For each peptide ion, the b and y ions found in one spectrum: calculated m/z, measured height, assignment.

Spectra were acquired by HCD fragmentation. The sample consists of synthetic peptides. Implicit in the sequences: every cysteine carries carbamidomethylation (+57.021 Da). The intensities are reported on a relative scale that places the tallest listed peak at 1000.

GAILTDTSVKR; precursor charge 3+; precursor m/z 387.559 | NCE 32
129.066 [222] (b_2), 175.119 [365] (y_1), 242.150 [140] (b_3), 245.161 [52] (y_4^2),
295.685 [283] (y_5^2), 303.214 [114] (y_2), 353.198 [181] (y_6^2), 402.282 [151] (y_3),
403.722 [614] (y_7^2), 460.264 [250] (y_8^2), 489.314 [416] (y_4), 590.362 [848] (y_5),
705.389 [1000] (y_6), 806.437 [884] (y_7), 919.521 [88] (y_8)

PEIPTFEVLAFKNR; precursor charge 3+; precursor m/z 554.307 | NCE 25
175.119 [9] (y_1), 209.132 [1] (y_3^2), 227.103 [454] (b_2), 282.666 [10] (y_4^2),
289.162 [20] (y_2), 318.185 [29] (y_5^2), 340.187 [217] (b_3), 374.727 [42] (y_6^2),
417.257 [30] (y_3), 424.261 [29] (y_7^2), 437.239 [3] (b_4), 488.782 [9] (y_8^2),
538.287 [11] (b_5), 562.317 [28] (y_9^2), 564.325 [85] (y_4), 612.840 [29] (y_10^2),
635.362 [117] (y_5), 661.367 [1000] (y_11^2), 685.356 [15] (b_6), 717.909 [314] (y_12^2),
743.901 [2] (b_13^2), 748.446 [61] (y_6), 782.430 [88] (y_13^2), 814.398 [46] (b_7),
847.515 [21] (y_7), 913.467 [36] (b_8), 976.557 [10] (y_8), 1026.551 [4] (b_9),
1097.588 [3] (b_10), 1123.626 [7] (y_9), 1224.674 [4] (y_10), 1321.726 [4] (y_11)

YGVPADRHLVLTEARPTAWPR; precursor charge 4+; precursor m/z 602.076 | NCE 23
175.119 [14] (y_1), 221.092 [111] (b_2), 320.160 [70] (b_3), 380.193 [8] (b_7^2),
433.239 [22] (y_11^3), 448.722 [13] (b_8^2), 477.767 [55] (y_8^2), 503.956 [12] (y_13^3),
505.264 [53] (b_9^2), 554.799 [44] (b_10^2), 560.306 [21] (b_15^3), 592.812 [101] (y_10^2),
611.341 [17] (b_11^2), 649.354 [95] (y_11^2), 663.697 [19] (y_17^3), 696.048 [1000] (y_18^3),
698.888 [81] (y_12^2), 726.386 [34] (b_13^2), 729.071 [48] (y_19^3), 744.396 [23] (b_20^3),
748.078 [113] (y_20^3), 755.430 [12] (y_13^2), 896.437 [11] (b_8), 959.524 [10] (y_16^2)

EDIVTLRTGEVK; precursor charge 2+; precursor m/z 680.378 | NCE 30
147.113 [582] (y_1), 245.077 [229] (b_2), 246.181 [214] (y_2), 358.161 [1000] (b_3),
533.293 [59] (y_5), 558.343 [236] (y_10^2), 615.856 [63] (y_11^2), 802.478 [131] (y_7),
903.526 [304] (y_8), 1114.574 [201] (b_10)